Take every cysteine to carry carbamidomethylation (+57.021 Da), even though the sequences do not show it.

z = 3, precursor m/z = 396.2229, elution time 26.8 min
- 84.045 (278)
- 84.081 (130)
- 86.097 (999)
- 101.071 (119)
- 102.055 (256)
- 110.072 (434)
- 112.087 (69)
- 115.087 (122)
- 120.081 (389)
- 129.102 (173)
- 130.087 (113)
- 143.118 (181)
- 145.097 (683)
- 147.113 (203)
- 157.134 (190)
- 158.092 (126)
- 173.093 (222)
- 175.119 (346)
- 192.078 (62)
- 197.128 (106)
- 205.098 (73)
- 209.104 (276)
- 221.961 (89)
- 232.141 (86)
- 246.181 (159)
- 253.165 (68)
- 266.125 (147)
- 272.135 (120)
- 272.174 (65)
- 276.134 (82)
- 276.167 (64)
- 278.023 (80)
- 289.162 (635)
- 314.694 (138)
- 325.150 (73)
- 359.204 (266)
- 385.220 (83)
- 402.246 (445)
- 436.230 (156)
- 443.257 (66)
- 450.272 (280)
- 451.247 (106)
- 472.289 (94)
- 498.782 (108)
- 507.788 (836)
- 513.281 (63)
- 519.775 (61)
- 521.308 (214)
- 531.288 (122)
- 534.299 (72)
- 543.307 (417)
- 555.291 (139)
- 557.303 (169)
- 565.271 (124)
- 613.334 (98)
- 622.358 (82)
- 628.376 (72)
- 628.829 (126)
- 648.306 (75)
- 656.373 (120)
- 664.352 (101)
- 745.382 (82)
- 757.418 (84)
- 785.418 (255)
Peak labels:
- 175.119: y1
- 232.141: y2
- 289.162: y3
- 402.246: y4
- 531.288: y5
- 745.382: y7
- 451.247: y8²⁺
- 507.788: y9²⁺
- 543.307: y10²⁺
- 173.093: b2
- 557.303: b5
- 656.373: b6
- 785.418: b7
- 158.092: y1-NH3
- 272.135: y3-NH3
- 385.220: y4-NH3
- 513.281: y5-H2O
- 613.334: y6-NH3
- 498.782: y9-H2O²⁺
- 534.299: y10-H2O²⁺
- 145.097: a2
- 628.376: a6
- 757.418: a7
- 84.045: imm(E-H2O)
- 86.097: imm(L/I)
- 102.055: imm(E)
- 112.087: imm(R-NH3)
Candidate: TALRDVEIGGR
Match confidence: almost certain, 99%
Theoretical neutral mass: 1185.6466 Da | Precursor mass error: +0.2 ppm | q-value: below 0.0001 | Protein's organism: Frankia alni | Residues the ladder does not order: none
Apparently also in the isolation window: AHGLGETAGFVK, charge 3, m/z 396.21; its peaks: y1 147.113, b2 209.104, y2 246.181, b3 266.125, b5 436.230, y4 450.272, y5 521.308, b6 565.271, y6 622.358

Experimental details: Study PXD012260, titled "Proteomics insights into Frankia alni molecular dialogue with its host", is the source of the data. The sample under study is from Frankia alni ACN14a. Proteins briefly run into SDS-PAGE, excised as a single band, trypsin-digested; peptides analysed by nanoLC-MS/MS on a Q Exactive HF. The sample: strain: ACN14a. Digestion was done with trypsin.